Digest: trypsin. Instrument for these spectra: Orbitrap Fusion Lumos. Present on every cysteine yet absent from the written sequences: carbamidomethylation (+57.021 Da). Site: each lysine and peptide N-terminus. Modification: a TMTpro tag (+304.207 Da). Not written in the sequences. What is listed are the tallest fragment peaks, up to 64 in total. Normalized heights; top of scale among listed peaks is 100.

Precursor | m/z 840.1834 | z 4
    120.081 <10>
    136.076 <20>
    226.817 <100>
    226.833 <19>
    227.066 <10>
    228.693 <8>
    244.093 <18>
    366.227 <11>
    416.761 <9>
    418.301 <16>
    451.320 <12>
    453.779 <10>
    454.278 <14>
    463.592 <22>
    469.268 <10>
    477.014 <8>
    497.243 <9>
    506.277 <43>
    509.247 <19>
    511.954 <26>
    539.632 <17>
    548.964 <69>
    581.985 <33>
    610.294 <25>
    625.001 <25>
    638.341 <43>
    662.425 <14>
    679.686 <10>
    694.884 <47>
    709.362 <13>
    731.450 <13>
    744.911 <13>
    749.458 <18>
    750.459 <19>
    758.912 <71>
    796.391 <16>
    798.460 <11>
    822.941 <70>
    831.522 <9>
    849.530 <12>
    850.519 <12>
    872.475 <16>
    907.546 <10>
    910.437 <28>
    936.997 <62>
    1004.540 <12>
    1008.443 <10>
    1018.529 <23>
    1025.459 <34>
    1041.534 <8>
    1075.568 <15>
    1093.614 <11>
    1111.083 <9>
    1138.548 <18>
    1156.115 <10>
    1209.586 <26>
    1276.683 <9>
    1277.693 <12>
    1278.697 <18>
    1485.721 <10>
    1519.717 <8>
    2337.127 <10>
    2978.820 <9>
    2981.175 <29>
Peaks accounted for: 509.247 y4; 610.294 y5; 709.362 y6; 796.391 y7; 910.437 y8; 1025.459 y9; 1138.548 y10; 1209.586 y11; 1485.721 y13; 1075.568 b6; 638.341 b8++; 694.884 b9++; 463.592 b9+++; 758.912 b10++; 506.277 b10+++; 822.941 b11++; 548.964 b11+++; 872.475 b12++; 581.985 b12+++; 936.997 b13++; 625.001 b13+++; 1018.529 b14++; 1008.443 y9-NH3; 136.076 imm. Y
Rank 1: YRDAQHTVLQQVEYLALDNSVTGYNR
Confidence: 0.99
Could also be: none
Mods: only the fixed ones
Monoisotopic mass: 3356.7074 Da
Precursor error: -0.9 ppm
Explained intensity: 56%
Backbone bonds with an ion: 16 of 25
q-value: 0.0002
Observed mass: 3356.704 Da